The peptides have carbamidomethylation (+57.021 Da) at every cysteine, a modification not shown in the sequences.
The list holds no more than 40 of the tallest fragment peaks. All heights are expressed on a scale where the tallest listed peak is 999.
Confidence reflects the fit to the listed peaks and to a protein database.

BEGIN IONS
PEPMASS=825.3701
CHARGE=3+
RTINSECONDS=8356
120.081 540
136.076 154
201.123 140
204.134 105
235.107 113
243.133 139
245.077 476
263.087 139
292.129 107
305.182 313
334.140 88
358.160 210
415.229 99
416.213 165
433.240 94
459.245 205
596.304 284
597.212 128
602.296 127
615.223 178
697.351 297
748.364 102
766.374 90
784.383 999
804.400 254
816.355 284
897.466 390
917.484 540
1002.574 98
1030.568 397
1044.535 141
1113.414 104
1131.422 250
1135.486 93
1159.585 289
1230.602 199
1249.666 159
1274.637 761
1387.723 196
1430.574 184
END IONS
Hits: unknown
Measured neutral mass: 2473.088 Da

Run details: Sample source (organism): Homo sapiens. Recorded for this sample: material: intervertebral disc; extract: 4M guanidine hydrochloride extract, tryptic peptides; fraction: high pH reversed-phase fraction 2. Proteins were cut into peptides with trypsin. Fragmentation by HCD; spectra measured on Orbitrap Fusion Lumos.